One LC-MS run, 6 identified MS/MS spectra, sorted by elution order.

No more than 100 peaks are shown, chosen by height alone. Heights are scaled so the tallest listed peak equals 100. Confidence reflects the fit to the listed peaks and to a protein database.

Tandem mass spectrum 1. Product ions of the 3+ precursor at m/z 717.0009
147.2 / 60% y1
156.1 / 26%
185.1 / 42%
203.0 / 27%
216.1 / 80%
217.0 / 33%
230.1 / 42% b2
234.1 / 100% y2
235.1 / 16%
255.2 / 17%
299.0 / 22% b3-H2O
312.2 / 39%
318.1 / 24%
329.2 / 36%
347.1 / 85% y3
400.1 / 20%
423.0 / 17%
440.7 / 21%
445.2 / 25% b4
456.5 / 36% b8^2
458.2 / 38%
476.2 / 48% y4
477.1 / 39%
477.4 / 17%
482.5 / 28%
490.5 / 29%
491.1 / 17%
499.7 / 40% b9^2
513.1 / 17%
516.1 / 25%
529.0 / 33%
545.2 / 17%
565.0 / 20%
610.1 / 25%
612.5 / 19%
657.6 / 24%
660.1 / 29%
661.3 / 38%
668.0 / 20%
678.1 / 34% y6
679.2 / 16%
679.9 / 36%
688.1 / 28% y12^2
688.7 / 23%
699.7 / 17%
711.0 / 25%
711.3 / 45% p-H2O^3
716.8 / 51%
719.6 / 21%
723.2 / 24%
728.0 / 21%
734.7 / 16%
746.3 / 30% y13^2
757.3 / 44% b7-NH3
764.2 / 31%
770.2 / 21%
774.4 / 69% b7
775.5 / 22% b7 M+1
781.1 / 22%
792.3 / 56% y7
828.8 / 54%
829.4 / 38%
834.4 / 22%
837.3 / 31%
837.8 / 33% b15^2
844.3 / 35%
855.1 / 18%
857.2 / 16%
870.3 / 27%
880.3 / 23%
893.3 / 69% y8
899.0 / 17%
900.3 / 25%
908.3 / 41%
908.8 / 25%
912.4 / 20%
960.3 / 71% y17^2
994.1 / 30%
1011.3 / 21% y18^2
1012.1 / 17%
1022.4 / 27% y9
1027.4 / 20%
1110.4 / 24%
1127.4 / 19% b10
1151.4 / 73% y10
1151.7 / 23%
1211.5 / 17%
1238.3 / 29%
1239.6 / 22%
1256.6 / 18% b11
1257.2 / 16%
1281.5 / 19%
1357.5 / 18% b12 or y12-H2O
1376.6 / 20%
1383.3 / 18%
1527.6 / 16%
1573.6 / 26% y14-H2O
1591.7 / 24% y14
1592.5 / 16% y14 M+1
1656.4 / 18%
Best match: KTSQLTDHSEETNSDELSK - 0.99
Formula: C86H141N25O39 | Neutral mass: 2147.981 Da | Order not shown by the fragments: S3-Q4, S14-D15

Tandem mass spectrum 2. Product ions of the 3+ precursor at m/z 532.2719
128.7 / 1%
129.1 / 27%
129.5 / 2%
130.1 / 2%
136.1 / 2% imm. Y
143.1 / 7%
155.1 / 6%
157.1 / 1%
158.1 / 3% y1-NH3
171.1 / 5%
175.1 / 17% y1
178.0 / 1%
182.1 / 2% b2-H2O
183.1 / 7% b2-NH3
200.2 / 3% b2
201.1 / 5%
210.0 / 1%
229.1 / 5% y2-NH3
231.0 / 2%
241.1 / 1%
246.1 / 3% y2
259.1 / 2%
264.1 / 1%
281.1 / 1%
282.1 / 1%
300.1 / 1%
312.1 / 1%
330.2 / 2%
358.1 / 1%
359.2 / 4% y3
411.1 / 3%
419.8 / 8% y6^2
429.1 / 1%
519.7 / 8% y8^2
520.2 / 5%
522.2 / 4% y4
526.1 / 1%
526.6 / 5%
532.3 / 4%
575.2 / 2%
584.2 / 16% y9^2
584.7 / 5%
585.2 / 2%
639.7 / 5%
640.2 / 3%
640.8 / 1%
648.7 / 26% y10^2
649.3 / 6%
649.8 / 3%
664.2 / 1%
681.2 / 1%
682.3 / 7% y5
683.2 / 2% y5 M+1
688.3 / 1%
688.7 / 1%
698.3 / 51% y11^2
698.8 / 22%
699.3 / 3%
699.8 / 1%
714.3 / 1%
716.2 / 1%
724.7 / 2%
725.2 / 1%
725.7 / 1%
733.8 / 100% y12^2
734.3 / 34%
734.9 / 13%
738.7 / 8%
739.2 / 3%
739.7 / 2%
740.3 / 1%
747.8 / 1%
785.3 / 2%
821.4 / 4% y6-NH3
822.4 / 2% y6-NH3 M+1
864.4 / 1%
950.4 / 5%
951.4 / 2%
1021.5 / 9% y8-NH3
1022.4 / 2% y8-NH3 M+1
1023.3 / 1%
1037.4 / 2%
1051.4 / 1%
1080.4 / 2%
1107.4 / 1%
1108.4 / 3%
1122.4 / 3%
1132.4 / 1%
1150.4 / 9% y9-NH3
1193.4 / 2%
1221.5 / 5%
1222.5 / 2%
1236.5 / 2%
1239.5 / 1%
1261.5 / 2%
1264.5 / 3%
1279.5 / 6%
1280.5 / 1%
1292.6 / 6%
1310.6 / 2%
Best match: KAVEEAERC[Carbamidomethyl]YLAR - 0.99
Formula: C67H111N21O22S | Neutral mass: 1593.794 Da | Order not shown by the fragments: A6-E7

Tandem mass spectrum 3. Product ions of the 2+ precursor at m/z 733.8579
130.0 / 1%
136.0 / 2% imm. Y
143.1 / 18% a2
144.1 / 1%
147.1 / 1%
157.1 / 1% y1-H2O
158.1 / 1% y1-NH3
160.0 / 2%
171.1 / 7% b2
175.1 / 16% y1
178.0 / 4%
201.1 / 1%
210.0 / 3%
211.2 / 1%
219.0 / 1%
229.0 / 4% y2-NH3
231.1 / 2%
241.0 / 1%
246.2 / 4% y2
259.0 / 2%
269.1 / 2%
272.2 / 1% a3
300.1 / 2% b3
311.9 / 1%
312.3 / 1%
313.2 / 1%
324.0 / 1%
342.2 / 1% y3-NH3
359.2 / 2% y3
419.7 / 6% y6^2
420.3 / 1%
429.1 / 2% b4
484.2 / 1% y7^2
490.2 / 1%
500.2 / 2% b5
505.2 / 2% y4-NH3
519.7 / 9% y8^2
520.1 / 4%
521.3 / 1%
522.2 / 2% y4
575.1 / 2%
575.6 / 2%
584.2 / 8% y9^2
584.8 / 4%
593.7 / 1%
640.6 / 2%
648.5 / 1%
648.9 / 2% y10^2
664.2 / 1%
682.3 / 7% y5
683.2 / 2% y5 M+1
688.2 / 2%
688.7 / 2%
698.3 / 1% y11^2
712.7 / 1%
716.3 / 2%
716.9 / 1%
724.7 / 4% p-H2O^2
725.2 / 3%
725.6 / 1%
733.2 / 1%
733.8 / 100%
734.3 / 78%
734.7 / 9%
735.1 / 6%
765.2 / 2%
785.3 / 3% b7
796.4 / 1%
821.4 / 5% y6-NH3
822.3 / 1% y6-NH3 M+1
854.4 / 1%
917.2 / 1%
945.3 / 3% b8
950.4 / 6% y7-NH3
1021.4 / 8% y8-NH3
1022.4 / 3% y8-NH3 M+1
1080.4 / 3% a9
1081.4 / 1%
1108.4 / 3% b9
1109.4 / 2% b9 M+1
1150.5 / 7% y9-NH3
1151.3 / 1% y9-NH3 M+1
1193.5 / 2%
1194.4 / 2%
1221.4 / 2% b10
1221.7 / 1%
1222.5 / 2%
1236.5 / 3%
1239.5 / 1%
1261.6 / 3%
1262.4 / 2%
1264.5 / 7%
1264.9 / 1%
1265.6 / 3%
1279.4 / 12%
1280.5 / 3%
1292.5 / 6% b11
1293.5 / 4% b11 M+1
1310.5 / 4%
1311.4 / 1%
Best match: AVEEAERC[Carbamidomethyl]YLAR - 0.99
Formula: C61H99N19O21S | Neutral mass: 1465.701 Da | Order not shown by the fragments: none

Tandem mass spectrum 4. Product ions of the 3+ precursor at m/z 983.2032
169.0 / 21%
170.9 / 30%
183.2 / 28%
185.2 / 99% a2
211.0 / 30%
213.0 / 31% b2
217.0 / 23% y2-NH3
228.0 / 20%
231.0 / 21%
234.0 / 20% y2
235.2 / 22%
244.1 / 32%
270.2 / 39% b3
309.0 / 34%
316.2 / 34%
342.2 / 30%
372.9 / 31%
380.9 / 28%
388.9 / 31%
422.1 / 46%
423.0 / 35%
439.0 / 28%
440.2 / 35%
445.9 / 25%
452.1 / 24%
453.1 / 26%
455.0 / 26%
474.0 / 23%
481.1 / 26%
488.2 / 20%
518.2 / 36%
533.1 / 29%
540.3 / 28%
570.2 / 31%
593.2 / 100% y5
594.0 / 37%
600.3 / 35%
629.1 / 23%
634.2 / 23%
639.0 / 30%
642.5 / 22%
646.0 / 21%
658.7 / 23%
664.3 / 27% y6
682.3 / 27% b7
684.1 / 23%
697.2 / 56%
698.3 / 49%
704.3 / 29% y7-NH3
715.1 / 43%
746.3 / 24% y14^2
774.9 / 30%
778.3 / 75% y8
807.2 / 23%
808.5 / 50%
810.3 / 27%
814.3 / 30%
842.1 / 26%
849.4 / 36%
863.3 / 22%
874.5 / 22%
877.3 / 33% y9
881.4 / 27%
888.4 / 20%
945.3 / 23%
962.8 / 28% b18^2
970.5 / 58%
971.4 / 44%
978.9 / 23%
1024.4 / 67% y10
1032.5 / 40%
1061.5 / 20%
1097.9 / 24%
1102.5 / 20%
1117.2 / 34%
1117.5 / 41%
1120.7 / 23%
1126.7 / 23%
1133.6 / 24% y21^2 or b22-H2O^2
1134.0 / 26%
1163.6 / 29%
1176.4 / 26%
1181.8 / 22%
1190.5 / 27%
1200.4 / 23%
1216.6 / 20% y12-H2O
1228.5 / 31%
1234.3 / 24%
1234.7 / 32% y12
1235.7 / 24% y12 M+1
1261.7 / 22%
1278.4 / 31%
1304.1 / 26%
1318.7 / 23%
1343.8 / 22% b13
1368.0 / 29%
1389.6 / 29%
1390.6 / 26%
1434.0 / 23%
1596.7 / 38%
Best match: VLGESPVPHTVLNLKEPLFVGGAPDFSK - 0.90
Formula: C137H215N33O39 | Neutral mass: 2946.588 Da | Order not shown by the fragments: V1-L2, E4-V7, P8-N13, K15-E16, P17-L18, P24-F26, S27-K28

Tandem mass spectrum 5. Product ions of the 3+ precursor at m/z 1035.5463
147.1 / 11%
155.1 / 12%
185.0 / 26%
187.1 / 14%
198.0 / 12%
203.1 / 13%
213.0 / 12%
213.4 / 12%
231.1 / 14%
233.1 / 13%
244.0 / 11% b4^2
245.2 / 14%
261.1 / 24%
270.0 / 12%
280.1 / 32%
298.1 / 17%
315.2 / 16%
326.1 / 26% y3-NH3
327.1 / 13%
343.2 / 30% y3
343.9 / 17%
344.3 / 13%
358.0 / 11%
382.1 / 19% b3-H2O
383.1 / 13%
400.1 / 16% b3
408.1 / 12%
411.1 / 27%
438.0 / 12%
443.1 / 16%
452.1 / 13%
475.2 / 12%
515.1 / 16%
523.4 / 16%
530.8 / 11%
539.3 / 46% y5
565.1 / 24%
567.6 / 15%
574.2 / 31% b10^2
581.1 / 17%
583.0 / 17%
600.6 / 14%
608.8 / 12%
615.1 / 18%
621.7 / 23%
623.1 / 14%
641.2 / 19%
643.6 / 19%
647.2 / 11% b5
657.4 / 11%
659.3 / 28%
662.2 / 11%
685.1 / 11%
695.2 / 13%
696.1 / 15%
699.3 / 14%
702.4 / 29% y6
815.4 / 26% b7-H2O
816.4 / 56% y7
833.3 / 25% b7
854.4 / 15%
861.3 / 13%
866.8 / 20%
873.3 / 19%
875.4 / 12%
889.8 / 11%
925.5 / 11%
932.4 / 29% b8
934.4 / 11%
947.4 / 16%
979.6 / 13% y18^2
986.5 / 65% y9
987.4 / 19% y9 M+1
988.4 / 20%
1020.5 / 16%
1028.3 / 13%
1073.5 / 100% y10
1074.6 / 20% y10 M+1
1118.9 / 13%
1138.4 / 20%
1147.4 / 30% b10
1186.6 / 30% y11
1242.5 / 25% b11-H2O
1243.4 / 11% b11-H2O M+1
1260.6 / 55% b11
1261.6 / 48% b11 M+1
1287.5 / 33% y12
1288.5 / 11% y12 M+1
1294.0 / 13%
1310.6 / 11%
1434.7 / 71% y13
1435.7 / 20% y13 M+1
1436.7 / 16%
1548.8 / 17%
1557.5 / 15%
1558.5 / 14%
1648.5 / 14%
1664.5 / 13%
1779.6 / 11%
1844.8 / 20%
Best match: HYVSC[Carbamidomethyl]SVVNTLPSIIFTISGINYPVPAR - 0.99
Formula: C142H222N36O40S | Neutral mass: 3103.617 Da | Order not shown by the fragments: H1-V3, S6-V7, N9-T10, P12-I15, G20-I21, P24-V25, P26-R28

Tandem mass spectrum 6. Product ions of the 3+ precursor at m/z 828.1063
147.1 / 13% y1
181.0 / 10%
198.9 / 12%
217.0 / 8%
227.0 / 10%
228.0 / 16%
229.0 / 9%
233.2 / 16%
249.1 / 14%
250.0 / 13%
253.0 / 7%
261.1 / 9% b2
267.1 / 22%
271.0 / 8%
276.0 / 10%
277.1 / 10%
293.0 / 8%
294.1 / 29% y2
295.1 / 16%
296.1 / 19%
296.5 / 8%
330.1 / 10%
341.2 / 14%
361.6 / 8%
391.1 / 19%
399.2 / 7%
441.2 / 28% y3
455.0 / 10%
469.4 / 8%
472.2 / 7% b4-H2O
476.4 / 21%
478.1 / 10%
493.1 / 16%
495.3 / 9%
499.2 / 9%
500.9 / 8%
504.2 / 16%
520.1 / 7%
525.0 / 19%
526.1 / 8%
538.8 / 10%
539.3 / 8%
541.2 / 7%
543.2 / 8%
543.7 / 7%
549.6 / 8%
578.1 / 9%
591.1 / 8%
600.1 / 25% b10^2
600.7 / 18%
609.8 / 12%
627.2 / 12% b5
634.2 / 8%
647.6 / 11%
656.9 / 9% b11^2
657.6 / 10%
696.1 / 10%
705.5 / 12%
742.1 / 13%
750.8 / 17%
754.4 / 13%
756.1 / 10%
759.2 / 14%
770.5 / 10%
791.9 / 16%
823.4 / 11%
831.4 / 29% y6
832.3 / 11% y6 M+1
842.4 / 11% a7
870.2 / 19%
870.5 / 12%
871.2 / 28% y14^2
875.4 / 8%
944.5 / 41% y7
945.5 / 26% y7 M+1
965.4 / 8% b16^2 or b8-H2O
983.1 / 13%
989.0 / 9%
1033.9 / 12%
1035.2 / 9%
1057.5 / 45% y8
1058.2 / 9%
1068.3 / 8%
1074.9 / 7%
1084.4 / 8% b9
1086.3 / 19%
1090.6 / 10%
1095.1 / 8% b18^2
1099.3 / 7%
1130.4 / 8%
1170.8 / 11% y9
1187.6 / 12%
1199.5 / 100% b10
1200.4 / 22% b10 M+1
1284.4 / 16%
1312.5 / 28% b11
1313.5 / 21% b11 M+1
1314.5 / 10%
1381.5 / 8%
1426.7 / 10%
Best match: LFNDHDQLTDLILLNYIFFK - 0.99
Formula: C119H176N26O32 | Neutral mass: 2481.297 Da | Order not shown by the fragments: L1-F2, N3-H5, Q7-T9, N15-I17

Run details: Enzyme: trypsin. The data were collected using HCD fragmentation. Fragment m/z values are accurate only to about 0.5.